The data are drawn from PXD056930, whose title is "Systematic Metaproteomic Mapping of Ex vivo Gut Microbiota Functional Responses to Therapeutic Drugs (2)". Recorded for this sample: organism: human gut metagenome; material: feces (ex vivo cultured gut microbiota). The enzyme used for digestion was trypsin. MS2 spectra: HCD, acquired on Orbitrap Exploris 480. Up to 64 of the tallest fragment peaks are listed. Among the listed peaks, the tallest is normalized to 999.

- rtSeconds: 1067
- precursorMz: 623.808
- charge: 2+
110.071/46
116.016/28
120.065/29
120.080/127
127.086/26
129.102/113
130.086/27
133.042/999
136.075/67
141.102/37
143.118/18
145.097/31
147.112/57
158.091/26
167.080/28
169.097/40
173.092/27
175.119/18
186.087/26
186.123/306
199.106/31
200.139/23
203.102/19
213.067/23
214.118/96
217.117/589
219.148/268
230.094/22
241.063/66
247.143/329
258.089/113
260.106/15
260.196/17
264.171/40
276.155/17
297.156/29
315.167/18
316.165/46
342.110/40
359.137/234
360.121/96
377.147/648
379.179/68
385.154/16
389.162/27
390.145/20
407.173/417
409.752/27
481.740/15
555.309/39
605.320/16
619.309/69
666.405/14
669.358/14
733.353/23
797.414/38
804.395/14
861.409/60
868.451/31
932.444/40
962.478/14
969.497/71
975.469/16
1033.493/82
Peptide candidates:
- NVTAGANPM[+15.9949]DLK 90%
Mods: oxidation on M9; Theoretical neutral mass: 1245.6023 Da; Matched intensity: 19%; Bond coverage: 8 of 11; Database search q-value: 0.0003; Neutral mass: 1245.601 Da
Matched peaks: 129.10: y1-H2O+, 130.09: y1-NH3+, 147.11: y1+, 186.12: a2+, 214.12: b2+, 260.20: y2+, 297.16: b3-H2O+, 315.17: b3+, 555.31: y5-CH4SO+, 619.31: y5+, 669.36: y6-CH4SO+, 733.35: y6+, 797.41: y8-CH4SO+, 804.40: y7+, 861.41: y8+, 868.45: y9-CH4SO+, 932.44: y9+, 969.50: y10-CH4SO+, 1033.49: y10+